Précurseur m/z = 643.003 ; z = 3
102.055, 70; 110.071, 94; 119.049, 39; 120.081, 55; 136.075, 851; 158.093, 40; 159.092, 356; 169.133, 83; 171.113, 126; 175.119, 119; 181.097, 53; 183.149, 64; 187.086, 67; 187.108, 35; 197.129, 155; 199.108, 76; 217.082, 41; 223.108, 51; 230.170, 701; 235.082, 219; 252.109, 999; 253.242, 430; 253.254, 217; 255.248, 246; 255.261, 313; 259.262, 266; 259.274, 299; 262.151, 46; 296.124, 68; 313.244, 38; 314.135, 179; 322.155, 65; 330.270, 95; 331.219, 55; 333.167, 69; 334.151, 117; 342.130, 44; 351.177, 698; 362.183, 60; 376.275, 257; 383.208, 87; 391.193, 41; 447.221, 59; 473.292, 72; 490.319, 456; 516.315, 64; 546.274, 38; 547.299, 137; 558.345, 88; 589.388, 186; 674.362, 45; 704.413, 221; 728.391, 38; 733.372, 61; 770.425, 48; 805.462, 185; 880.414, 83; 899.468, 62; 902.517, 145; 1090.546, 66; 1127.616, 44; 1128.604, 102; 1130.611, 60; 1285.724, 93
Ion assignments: 252.11 -> b2 | 136.08 -> imm Y | 230.17 -> cleaved tag | 351.18 -> b3 | 490.32 -> y2 | 159.09 -> imm W | 376.28 -> y1 | 704.41 -> y4 | 235.08 -> b2-NH3 | 589.39 -> y3 | 805.46 -> y5 | 314.14 -> internal-PTD | 197.13 -> internal-VP | 902.52 -> y6 | 547.30 -> b5 | 171.11 -> internal-PT-CO | 334.15 -> b3-NH3 | 110.07 -> imm H | 383.21 -> internal-PVW | 169.13 -> internal-VP-CO | 199.11 -> internal-PT | 473.29 -> y2-NH3 | 102.06 -> imm E | 333.17 -> b3-H2O | 296.12 -> internal-PTD-H2O | 733.37 -> b6 | 181.10 -> internal-PT-H2O | 217.08 -> internal-TD | 546.27 -> internal-PVWY
ID: NHVPVWYEPTDVNK[TMT6plex]
Confidence in the match: 99%
PTMs: a TMT 6/10/11-plex tag on K14
Bond coverage: 10 of 13
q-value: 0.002
From protein: Pseudouridylate synthase / pseudouridine kinase (MGAL_10B065941, A0A8B6EIR6)
Protein's organism: Mytilus galloprovincialis
Order taken from the database: N1-H2, P4-V5, Y7-E8

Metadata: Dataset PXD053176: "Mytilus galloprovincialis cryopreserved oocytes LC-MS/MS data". Origin (species): Mytilus galloprovincialis. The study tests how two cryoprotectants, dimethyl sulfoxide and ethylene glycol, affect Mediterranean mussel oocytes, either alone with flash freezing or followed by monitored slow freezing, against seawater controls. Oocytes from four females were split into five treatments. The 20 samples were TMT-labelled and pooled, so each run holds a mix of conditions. The sample: material: oocytes; multiplexed conditions: seawater control, DMSO 1.5 M, ethylene glycol 1.5 M, each cryoprotectant with flash freezing or monitored slow freezing; fraction: 3. The sample was digested using trypsin. The measurements were made on LTQ Orbitrap Elite.